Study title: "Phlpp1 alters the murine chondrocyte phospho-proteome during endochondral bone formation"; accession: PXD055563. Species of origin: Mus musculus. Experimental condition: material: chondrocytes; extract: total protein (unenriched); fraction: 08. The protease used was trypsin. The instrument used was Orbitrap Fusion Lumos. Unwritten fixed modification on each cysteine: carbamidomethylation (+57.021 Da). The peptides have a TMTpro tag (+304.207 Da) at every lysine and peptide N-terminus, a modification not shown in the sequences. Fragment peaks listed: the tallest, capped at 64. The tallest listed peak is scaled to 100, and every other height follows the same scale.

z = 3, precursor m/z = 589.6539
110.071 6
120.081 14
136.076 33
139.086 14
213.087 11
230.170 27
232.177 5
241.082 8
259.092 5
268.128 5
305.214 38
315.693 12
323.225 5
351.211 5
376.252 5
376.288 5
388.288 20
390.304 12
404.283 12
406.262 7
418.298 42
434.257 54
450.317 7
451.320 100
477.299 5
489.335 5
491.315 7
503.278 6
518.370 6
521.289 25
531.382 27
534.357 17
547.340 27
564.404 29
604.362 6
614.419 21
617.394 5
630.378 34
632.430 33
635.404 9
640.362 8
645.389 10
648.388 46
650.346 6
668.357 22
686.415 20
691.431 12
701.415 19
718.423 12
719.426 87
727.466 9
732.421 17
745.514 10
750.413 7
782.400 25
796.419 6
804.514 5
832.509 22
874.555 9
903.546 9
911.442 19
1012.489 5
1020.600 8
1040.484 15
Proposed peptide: ESFNEEYLK
Estimated confidence: confident
Modifications: only the fixed ones
Formula: C68[13C]14H125N13[15N]4O25
Precursor error: +0.9 ppm
Explained intensity: 37%
Cleavages seen: 8 of 8
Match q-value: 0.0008
Protein: Acid sphingomyelinase-like phosphodiesterase 3b (Smpdl3b, P58242)
Protein positions: 253-261
Organism: Mus musculus
Stretches of unproven order: none
Peaks accounted for:
imm. F	120.081
imm. Y	136.076
tag ion	305.214
a1	406.262
b1	434.257
y1	451.320
b2-H2O	503.278
b2	521.289
y2	564.404
a3	640.362
b3-H2O	650.346
b3	668.357
y3	727.466
b4	782.400
b5	911.442
a6	1012.489
b6	1040.484